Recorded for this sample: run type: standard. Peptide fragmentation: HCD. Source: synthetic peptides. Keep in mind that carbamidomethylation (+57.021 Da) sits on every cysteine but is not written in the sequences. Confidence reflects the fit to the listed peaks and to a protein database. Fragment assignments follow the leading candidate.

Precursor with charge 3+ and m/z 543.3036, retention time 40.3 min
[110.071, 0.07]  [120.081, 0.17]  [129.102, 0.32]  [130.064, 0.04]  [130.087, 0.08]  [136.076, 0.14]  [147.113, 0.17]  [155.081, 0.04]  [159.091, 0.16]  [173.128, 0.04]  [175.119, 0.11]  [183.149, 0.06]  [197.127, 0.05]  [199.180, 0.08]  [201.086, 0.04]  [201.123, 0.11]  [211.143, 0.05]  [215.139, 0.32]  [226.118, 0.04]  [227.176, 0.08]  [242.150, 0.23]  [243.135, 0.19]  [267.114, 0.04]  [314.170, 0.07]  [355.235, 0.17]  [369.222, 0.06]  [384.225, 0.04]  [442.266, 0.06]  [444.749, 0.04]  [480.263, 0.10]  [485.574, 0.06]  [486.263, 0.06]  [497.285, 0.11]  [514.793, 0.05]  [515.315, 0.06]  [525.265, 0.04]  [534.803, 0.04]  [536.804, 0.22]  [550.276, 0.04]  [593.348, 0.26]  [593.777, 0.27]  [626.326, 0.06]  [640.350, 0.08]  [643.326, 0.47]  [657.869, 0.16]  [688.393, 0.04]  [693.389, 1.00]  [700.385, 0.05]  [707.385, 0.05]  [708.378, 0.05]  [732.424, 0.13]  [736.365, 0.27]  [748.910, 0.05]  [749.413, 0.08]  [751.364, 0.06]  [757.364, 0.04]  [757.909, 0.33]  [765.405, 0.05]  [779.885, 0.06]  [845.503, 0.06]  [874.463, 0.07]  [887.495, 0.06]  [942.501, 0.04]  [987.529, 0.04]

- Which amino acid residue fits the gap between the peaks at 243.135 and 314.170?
  Here the gap is 71.035, a match for alanine (A) with its residue mass of 71.037.

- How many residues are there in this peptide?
  Peptide length = 14 residues.

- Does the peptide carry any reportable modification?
  No modifications to list.

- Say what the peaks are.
  175.119 y1 | 444.749 y7++ | 480.263 y8++ | 536.804 y9++ | 593.348 y10++ | 657.869 y11++ | 693.389 y12++ | 757.909 y13++ | 243.135 b2 | 314.170 b3 | 942.501 y8-NH3 | 748.910 y13-H2O++ | 215.139 a2 | 749.413 y13-H2O++ 13C

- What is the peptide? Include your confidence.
    LEAEILALQMQRGR | 99%

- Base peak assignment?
  m/z 693.389 is labelled y12++, which refers to the last 12 residues (AEILALQMQRGR), charge 2+.

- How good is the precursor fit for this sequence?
  The m/z should be 543.3031 in theory, so the error is +0.9 ppm.

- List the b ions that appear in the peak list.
  b2 and b3.